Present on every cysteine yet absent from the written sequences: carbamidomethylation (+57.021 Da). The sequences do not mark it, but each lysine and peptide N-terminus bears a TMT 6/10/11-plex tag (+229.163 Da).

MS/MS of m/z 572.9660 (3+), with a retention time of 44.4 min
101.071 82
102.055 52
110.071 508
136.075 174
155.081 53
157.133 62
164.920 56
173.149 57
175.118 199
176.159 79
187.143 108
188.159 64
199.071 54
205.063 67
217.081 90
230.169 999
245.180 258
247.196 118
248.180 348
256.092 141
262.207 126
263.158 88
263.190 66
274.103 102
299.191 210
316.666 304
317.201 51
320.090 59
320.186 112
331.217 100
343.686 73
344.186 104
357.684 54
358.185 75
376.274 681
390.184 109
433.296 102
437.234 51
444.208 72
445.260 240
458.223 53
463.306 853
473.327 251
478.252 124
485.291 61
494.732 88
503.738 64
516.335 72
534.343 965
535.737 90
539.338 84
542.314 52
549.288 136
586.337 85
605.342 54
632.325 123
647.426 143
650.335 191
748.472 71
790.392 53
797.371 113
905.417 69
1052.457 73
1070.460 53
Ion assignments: 376.274 y1 +K, 463.306 y2 +S, 534.343 y3 +A, 647.426 y4 +L, 748.472 y5 +T, 331.217 b1 +T, 478.252 b2 +M(+15.99), 549.288 b3 +A, 650.335 b4 +T, 797.371 b5 +M(+15.99), 1070.460 b8 +GDT, 516.335 y3-H2O, 485.291 b3-CH4SO, 586.337 b4-CH4SO, 632.325 b4-H2O, 790.392 b6-CH4SO, 905.417 b7-CH4SO, 1052.457 b8-H2O, 256.092 int. GDT-H2O, 274.103 int. GDT, 320.090 int. M(+15.99)GD, 230.169 cleaved tag
Putative peptide: TM(+15.99)ATM(+15.99)GDTLASK [99%]
Theoretical neutral mass: 1715.8840 Da; Share of listed intensity explained: 51%; Organism: Mus musculus; Order not fixed by the main ion series: G6-D7

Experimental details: Sample: Mus musculus. The sample: material: CD4+ T cell blasts; extract: streptavidin affinity purification; mixed: p110δ-AviTag vs control pull-down, unstimulated vs TCR-stimulated. Digest: trypsin. How were the spectra acquired? On Q Exactive Plus, using HCD.